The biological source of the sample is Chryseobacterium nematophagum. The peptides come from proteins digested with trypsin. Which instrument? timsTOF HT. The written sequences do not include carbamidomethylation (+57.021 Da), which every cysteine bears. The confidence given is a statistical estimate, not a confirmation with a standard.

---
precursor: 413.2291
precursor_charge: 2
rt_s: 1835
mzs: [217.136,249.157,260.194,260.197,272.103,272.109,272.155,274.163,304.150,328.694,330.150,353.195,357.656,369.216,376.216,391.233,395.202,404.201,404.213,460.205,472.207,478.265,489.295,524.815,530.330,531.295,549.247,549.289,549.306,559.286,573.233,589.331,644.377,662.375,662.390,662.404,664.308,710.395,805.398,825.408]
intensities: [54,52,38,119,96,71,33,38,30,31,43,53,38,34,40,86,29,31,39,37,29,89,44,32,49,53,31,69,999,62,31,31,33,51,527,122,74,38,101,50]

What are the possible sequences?
* YIASMLK (99%)

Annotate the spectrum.
249.157 [a2+]; 260.197 [y2+]; 391.233 [y3+]; 478.265 [y4+]; 531.295 [y5-H2O+]; 549.306 [y5+]; 644.377 [y6-H2O+]; 662.390 [y6+]